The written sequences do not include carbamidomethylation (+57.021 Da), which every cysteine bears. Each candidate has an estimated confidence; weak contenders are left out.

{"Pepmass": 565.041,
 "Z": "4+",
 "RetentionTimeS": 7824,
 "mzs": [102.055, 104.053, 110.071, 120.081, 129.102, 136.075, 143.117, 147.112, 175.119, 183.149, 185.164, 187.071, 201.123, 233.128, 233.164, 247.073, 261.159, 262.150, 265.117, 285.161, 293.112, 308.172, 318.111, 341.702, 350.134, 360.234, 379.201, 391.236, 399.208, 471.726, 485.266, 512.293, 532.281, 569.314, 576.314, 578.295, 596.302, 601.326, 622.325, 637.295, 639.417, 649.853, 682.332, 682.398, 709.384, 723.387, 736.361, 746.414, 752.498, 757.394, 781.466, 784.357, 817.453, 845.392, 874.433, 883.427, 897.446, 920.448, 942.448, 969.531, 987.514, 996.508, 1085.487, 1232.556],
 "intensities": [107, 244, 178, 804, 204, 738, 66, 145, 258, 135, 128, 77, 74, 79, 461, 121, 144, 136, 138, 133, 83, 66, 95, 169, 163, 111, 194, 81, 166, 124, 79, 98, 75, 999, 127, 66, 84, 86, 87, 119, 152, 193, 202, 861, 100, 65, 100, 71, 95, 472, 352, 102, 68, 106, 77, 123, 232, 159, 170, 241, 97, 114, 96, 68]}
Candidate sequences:
1) LFLGHAEEVYEGMLVGIHSR (confidence 0.75)
2) LFLGHAEEVYEGMVLGIHSR (confidence 0.25)
The order of two neighbouring residues is in doubt.
Observed mass: 2256.135 Da
Annotated peaks (top candidate): 102.055 = imm E, 104.053 = imm M, 110.071 = imm H, 120.081 = imm F, 136.075 = imm Y, 175.119 = y1+, 187.071 = internal EG, 233.164 = a2+, 261.159 = b2+, 262.150 = y2+, 265.117 = internal YE-CO, 285.161 = y5++, 293.112 = internal YE, 308.172 = internal LGH, 318.111 = internal EGM, 350.134 = internal YEG, 391.236 = y7++, 399.208 = y3+, 485.266 = y9++, 512.293 = y4+, 569.314 = y5+, 736.361 = y13-H2O++, 781.466 = y7+, 897.446 = b8+, 942.448 = y17++, 969.531 = y9+, 996.508 = b9+

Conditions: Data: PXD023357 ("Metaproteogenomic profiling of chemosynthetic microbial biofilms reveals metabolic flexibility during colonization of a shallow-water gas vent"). The sample: organism: microbial mat metagenome (Epsilon- and Gammaproteobacteria); material: filamentous microbial biofilm; setting: shallow-water marine gas vent, about 3 m depth; extract: total protein, Laemmli buffer and urea, in-gel trypsin digest; method: label-free nanoLC-MS/MS, C18, Q Exactive HF, data-dependent acquisition. Proteolysis: trypsin.